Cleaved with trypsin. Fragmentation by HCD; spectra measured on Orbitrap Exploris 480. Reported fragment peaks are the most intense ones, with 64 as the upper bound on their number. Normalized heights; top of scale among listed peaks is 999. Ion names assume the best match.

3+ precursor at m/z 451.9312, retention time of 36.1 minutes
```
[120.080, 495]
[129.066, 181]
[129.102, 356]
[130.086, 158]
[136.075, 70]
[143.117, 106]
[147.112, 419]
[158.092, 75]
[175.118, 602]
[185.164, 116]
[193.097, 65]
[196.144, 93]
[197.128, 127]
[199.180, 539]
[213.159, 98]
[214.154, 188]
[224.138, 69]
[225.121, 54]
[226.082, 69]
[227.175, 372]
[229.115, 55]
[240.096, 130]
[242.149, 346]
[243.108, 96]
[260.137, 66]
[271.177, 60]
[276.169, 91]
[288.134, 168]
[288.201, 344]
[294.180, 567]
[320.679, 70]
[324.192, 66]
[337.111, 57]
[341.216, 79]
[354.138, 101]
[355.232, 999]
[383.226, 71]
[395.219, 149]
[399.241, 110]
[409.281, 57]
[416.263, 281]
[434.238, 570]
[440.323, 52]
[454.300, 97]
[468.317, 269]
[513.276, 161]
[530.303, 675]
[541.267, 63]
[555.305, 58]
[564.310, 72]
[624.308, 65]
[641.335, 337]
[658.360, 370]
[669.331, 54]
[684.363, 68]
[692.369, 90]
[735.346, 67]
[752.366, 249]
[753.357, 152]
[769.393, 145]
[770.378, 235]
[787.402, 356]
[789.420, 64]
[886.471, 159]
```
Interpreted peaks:
175.118 y1 +R
288.201 y2 +I
416.263 y3 +Q
530.303 y4 +N
658.360 y5 +Q
787.402 y6 +E
886.471 y7 +V
564.310 y9 2+ +QL
227.175 b2 +LL
355.232 b3 +Q
468.317 b4 +L
158.092 y1-NH3
271.177 y2-NH3
513.276 y4-NH3
641.335 y5-NH3
769.393 y6-H2O
770.378 y6-NH3
555.305 y9-H2O 2+
199.180 a2
440.323 a4
185.164 internal LV-CO
213.159 internal LV
214.154 internal LQ-CO
229.115 internal VE
242.149 internal LQ
243.108 internal QN
341.216 internal QLV
454.300 internal LQLV
Shortlist: {"LLQLVEQNQIR": "very high"}
Mods: none
Elemental formula: C59H104N18O18
Monoisotopic mass: 1352.7776 Da
Share of listed intensity explained: 57%
Backbone bonds with an ion: 9 of 10
Residues whose order the peaks leave open: none